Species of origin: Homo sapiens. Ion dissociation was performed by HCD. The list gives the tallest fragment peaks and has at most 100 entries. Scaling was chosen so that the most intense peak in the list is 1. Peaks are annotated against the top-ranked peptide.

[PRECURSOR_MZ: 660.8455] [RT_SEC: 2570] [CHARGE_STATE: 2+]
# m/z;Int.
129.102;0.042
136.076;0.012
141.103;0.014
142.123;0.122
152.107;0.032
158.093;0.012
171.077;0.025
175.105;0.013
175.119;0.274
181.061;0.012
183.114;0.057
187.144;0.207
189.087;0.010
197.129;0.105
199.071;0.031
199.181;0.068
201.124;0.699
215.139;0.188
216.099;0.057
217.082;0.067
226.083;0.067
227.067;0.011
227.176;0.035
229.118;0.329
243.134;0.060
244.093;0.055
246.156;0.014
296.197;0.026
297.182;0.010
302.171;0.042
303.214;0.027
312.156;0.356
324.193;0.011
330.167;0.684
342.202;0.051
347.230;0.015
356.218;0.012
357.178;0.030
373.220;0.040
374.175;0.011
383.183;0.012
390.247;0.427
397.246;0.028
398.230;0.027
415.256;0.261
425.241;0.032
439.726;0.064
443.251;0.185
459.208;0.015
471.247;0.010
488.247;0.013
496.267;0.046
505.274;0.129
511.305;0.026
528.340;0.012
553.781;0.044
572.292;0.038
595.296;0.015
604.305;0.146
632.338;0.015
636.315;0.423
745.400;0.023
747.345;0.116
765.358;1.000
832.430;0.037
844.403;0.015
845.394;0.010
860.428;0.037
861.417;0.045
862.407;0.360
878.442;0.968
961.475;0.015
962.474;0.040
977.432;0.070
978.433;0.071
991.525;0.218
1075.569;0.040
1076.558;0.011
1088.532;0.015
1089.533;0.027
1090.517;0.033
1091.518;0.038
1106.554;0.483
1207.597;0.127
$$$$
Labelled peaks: [(158.093, "y1-NH3"), (175.119, "y1"), (187.144, "a2"), (189.087, "internal-TD-CO"), (197.129, "b2-H2O"), (199.071, "internal-TD-H2O"), (199.181, "internal-II-CO"), (201.124, "internal-DI-CO"), (215.139, "b2"), (217.082, "internal-TD"), (227.176, "internal-II"), (229.118, "internal-DI"), (243.134, "internal-IE"), (302.171, "a3"), (303.214, "y2"), (312.156, "b3-H2O"), (330.167, "b3"), (342.202, "internal-DII"), (356.218, "internal-IIE"), (373.220, "y3-NH3"), (374.175, "y6-H2O++"), (383.183, "y6++"), (390.247, "y3"), (415.256, "a4"), (425.241, "b4-H2O"), (439.726, "y7++"), (443.251, "b4"), (471.247, "internal-DIIE"), (488.247, "y4-NH3"), (496.267, "y8++"), (505.274, "y4"), (553.781, "y9++"), (595.296, "y10-H2O++"), (604.305, "y10++"), (636.315, "y5"), (747.345, "y6-H2O"), (765.358, "y6"), (860.428, "y7-H2O"), (861.417, "y7-NH3"), (878.442, "y7"), (991.525, "y8"), (1089.533, "y9-NH3"), (1106.554, "y9"), (1207.597, "y10")]
Best candidate: ITDIIEMDSKR
Est. probability: 99%
Other candidates: -
Mods: none; Formula: C55H97N15O20S